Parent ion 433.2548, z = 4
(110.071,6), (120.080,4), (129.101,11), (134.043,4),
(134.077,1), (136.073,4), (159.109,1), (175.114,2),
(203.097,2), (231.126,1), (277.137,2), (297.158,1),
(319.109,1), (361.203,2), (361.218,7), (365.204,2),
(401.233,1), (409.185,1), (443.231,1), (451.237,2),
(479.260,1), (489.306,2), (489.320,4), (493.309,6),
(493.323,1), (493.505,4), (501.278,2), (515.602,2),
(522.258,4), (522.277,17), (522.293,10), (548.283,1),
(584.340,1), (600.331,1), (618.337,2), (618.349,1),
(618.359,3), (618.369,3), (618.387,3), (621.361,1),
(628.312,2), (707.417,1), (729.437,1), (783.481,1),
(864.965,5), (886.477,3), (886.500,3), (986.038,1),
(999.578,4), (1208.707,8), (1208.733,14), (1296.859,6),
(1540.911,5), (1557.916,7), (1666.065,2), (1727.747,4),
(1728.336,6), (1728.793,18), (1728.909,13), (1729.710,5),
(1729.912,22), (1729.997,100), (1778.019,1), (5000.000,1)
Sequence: RHLDARHLIEKSVR
Confidence in the match: almost certain
Modifications: none; Mass error: +2.4 ppm; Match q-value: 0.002; From protein: Legumain (LGMN, Q99538); Organism: Homo sapiens; Stretches of unproven order: R1-D4, R6-H7, S12-V13
Labelled peaks: parent (1729.997), b4 (522.277), y10 (1208.733), y3 (361.218), imm. H (110.071), b8 (999.578), y4 (489.320), y5 (618.359), b7 (886.477), b2-17 (277.137), y1 (175.114), b5^2 (297.158), b10^2 (621.361), y5-18 (600.331)

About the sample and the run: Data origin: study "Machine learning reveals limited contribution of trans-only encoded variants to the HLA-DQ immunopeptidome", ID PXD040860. The sample material stems from Homo sapiens. Conditions of this sample: run type: fraction series; strain: IHW09075; material: HLA-homozygous B lymphoblastoid cells; medium: RPMI with 15% fetal bovine serum and sodium pyruvate; extract: HLA-DQ-bound peptides (SPVL3 antibody affinity eluate); fraction: RP-HPLC fraction 18. No protease digestion was performed before the peptides were measured. Data were collected on TripleTOF 5600.